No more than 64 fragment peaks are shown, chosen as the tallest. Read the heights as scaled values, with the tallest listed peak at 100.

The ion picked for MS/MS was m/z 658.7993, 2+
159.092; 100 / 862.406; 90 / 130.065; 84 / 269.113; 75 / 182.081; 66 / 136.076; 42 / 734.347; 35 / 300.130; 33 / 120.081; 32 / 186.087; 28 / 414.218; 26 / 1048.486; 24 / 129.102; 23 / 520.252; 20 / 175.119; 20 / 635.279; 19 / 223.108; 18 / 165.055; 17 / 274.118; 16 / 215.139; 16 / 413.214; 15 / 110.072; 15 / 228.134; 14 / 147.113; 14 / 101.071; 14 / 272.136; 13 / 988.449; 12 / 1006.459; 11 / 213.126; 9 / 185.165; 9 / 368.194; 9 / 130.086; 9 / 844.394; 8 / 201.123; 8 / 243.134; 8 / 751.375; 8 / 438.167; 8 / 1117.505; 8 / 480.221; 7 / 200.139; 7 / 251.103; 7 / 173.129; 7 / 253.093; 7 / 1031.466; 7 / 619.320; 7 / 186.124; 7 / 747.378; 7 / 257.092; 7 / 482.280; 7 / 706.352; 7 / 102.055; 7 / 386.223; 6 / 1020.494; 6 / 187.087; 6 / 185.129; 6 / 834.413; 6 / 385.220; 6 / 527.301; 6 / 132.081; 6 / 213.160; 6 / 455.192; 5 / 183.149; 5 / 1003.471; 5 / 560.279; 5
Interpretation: DGPIHDVQWSY - 0.99
Theoretical neutral mass: 1315.5833 Da
Mass error: +0.6 ppm
Peptide ends: one end was not made by the enzyme
Residues the ladder does not order: D1-H5
Fragment annotation: {"y1 +Y": 182.081, "y2 +S": 269.113, "y3 +W": 455.192, "b5": 520.252, "b6 +D": 635.279, "b7 +V": 734.347, "b8 +Q": 862.406, "b9 +W": 1048.486, "y2-H2O": 251.103, "b8-H2O": 844.394, "b9-NH3": 1031.466, "b10-H2O": 1117.505, "a7": 706.352, "a8": 834.413, "a9": 1020.494, "int(VQ-CO)": 200.139, "int(VQ)": 228.134, "int(HD)": 253.093, "int(WS)": 274.118, "int(HDVQ)": 480.221, "Q immonium": 101.071, "H immonium": 110.072, "Y immonium": 136.076, "W immonium": 159.092}

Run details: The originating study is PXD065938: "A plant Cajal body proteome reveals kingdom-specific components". Sampled organism(s): Nicotiana benthamiana. The sample: material: leaf; extract: streptavidin-enriched biotinylated proteins; treatment: biotin labelling; method: Q Exactive HF, top7; pooled peak list. Enzyme used for proteolysis: trypsin. These are deconvoluted peaks, so an ion of higher charge, the precursor included, can appear at its 1+ m/z.